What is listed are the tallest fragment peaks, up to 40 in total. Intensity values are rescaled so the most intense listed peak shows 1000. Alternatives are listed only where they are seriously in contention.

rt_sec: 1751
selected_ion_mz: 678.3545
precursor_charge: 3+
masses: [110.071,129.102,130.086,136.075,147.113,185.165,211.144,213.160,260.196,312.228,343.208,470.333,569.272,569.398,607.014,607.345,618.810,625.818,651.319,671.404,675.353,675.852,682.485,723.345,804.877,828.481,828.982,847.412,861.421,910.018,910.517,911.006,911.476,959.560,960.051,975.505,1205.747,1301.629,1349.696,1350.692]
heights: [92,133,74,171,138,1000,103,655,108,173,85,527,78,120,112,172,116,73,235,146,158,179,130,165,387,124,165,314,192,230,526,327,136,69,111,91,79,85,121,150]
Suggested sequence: VIVIYGSPNDKPFMEPAR
Chance of being right: 90%
Modifications: none | Chemical formula: C93H145N23O26S | Calculated monoisotopic mass: 2032.0452 Da | Error: -1.7 ppm | Explained intensity: 44% | Bonds covered: 8 of 17 | Protein match: N5-carboxyaminoimidazole ribonucleotide mutase (purE, B2ULR5) | Order not fixed by the main ion series: V1-I2, G6-S7, P8-D10, P12-E15, P16-R18
Ion assignments:
136.075: imm(Y)
185.165: a2
213.160: b2
312.228: b3
343.208: y3
651.319: y11^2
723.345: y13^2
804.877: y14^2
847.412: y7
861.421: y15^2
975.505: y8
1301.629: y11
Another precursor seems to contribute: IVYSNLHGTGGHIIVPLLK, charge 3, m/z 677.73; its peaks: y1 147.113, y2 260.196, y4 470.333, y5 569.398, y6 682.485, b13 1349.696

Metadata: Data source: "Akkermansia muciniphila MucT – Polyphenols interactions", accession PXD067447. The sample was prepared from Akkermansia muciniphila ATCC BAA-835. The sample: strain: MucT (ATCC BAA-835); material: cells; medium: basal medium; treatment: vehicle control; time: 21 h. Proteolytic enzyme: trypsin. Instrument: Orbitrap Exploris 480, HCD.